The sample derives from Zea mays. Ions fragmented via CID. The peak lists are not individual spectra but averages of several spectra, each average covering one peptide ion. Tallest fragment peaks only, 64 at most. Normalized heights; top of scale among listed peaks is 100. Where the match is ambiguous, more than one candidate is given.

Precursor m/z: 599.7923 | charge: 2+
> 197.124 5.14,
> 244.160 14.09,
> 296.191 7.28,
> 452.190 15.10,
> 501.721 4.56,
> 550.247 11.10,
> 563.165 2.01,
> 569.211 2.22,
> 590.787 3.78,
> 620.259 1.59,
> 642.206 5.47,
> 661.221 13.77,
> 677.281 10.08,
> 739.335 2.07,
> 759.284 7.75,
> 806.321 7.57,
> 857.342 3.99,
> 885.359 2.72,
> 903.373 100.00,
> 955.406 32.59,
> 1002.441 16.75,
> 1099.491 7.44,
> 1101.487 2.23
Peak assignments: y2 +PK at 244.16; y5 +C[+57.0215]TD at 620.26; y6 +G at 677.28; y7 +E at 806.32; y8 +P at 903.37; y8 2+ at 452.19; y9 +V at 1002.44; y9 2+ at 501.72; y10 +P at 1099.49; y10 2+ at 550.25; b2 +VP at 197.12; b3 +V at 296.19; b7 at 739.34; b9 +TD at 955.41; y8-H2O at 885.36
First choice: VPVPEGC[+57.0215]TDPK, probability 99%
Molecular formula: C51H83N13O18S | Calculated mass: 1197.5700 Da | Order taken from the database: T8-D9, P10-K11